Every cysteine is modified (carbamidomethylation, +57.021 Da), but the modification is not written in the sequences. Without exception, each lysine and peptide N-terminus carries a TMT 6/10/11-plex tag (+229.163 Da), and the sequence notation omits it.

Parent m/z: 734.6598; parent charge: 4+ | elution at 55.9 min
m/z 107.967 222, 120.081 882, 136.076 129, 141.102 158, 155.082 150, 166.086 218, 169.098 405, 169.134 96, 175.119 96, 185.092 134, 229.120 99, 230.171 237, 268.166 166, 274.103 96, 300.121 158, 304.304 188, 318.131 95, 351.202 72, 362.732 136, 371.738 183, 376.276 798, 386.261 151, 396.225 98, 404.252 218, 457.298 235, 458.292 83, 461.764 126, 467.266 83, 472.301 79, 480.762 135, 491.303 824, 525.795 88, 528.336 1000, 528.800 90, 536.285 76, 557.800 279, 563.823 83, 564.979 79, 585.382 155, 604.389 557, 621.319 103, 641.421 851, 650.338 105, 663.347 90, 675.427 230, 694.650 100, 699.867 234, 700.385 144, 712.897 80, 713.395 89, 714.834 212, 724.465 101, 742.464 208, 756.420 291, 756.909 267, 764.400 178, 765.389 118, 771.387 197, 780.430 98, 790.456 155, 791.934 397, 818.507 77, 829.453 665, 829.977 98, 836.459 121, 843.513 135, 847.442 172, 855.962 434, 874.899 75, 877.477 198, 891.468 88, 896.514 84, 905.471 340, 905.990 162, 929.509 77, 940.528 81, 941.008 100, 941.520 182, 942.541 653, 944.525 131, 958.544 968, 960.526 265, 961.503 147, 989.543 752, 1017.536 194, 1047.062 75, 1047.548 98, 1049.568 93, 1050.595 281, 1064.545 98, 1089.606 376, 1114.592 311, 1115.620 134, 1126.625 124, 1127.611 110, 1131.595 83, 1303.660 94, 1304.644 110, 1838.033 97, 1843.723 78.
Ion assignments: 376.276 [y1], 491.303 [y2], 604.389 [y3], 675.427 [y4], 790.456 [y5], 877.477 [y6], 1049.568 [y8], 650.338 [y10^2], 699.867 [y11^2], 756.420 [y12^2], 791.934 [y13^2], 855.962 [y14^2], 941.008 [y16^2], 989.543 [y17^2], 1047.062 [y18^2], 386.261 [b2], 457.298 [b3], 528.336 [b4], 641.421 [b5], 742.464 [b6], 843.513 [b7], 958.544 [b8], 1126.625 [b10], 847.442 [y14-17^2], 724.465 [b6-18], 940.528 [b8-18], 141.102 [internal-PA-28], 169.098 [internal-PA], 229.120 [internal-LD], 268.166 [internal-PAV], 274.103 [internal-ASD], 300.121 [internal-TTD-18], 318.131 [internal-TTD], 396.225 [internal-PAVQ], 467.266 [internal-PAVQA], 230.171 [tag ion]
Leading candidate: GVAALTTDPAVQAIVLDTASDALDK plus a sodium ion in place of a proton (+21.982 Da), site not determined
Chance of being right: 0.90
Precursor neutral mass: 2934.610 Da

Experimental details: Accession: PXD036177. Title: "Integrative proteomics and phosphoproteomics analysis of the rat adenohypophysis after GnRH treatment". The sample derives from Rattus norvegicus. The sample: material: adenohypophysis; multiplexed conditions: negative control and GnRH (gonadorelin) treated. Digestion: trypsin. Peptides were fragmented with HCD and the spectra were recorded on Q Exactive HF.